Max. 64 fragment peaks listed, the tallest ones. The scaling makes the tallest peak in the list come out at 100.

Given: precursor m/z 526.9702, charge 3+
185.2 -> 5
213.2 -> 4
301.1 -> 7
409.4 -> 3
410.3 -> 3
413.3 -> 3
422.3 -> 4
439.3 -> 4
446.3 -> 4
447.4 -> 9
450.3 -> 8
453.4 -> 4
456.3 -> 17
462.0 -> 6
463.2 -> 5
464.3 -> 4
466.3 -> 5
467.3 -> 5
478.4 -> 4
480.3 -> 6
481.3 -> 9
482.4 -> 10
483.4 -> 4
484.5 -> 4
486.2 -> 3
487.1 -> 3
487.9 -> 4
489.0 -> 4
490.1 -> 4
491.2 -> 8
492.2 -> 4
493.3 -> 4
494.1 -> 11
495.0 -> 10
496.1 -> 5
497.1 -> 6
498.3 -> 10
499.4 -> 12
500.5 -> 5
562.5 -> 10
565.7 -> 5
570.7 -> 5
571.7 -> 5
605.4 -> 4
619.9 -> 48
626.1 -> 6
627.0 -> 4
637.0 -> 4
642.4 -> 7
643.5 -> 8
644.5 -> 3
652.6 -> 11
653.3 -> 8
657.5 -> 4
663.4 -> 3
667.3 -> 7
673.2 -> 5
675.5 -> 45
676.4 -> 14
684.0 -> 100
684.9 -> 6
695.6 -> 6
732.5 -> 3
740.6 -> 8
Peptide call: VLQDNRPVSAVVPGK
Estimated confidence: very high, 99%
Modified residues: none
Elemental formula: C69H119N21O21
Precursor error: -0.1 ppm
Matched intensity: 44%
Protein's organism: Trypanosoma cruzi
Order taken from the database: N5-V8, S9-A10, P13-K15
Labelled peaks:
185.2: a2
213.2: b2
301.1: y3
456.3: b4
481.3: y5-H2O
482.4: y5-NH3
483.4: y5-NH3 13C
494.1: y14^3
499.4: y5
500.5: y5 13C
562.5: y11^2
619.9: y12^2
657.5: y7
684.0: y13^2

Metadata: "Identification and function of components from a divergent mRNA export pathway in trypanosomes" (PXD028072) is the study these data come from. The biological material was derived from Trypanosoma cruzi Dm28c. Recorded for this sample: strain: Dm28c; genotype: wild type. The protease here was trypsin. Note that the instrument was LTQ Orbitrap XL ETD. MS2 resolution: low (0.5 m/z tolerance).